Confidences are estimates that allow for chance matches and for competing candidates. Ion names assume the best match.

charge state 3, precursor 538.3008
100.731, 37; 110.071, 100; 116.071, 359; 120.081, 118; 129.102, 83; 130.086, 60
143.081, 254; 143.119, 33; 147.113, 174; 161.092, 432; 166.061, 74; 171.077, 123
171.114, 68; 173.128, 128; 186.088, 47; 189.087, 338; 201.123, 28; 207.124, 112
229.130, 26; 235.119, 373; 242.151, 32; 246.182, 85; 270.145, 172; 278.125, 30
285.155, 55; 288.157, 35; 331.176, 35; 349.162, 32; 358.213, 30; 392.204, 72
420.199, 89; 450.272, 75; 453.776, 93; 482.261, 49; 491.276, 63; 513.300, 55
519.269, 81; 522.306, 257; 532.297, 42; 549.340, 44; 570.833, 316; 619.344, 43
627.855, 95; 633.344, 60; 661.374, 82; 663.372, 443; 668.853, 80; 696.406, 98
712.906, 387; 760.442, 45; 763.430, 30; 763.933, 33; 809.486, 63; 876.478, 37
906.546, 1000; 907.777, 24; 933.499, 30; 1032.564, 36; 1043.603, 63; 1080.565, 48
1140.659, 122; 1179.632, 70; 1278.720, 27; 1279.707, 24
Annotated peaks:
147.11: y1
246.18: y2
450.27: y4
549.34: y5
696.41: y6
809.49: y7
906.55: y8
453.78: y8++
1043.60: y9
522.31: y9++
1140.66: y10
570.83: y10++
627.86: y11++
663.37: y12++
712.91: y13++
763.43: y14++
189.09: b2
288.16: b3
129.10: y1-H2O
130.09: y1-NH3
619.34: y11-NH3++
171.08: b2-H2O
270.15: b3-H2O
161.09: a2
532.30: prec-H2O+++
143.12: int VA-CO
171.11: int VA
173.13: int TV-CO
186.09: int AN
201.12: int TV
207.12: int PH-CO
235.12: int PH
285.16: int VAN
349.16: int NPH
358.21: int PLF
420.20: int ANPH
661.37: int PLFVGF
110.07: Imm-H
120.08: Imm-F
763.93: y14++ 13C
Best hit: STVANPHPLFVGFVK [confident]
Mods: none
Theoretical neutral mass: 1611.8773 Da
Precursor error: +2.0 ppm
Protein: CTP synthase (pyrG, F0RH17)
Location: 518-532
Species: Cellulophaga lytica
Precursor neutral mass: 1611.881 Da

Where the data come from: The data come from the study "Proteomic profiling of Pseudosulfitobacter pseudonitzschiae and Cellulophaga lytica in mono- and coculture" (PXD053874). Species in the dataset: Cellulophaga lytica and Pseudosulfitobacter pseudonitzschiae. Conditions of this sample: material: cells from agar colonies; medium: RMAR agar (1.2% agar). The proteins had been digested by trypsin. Acquired on Orbitrap Exploris 480 with HCD.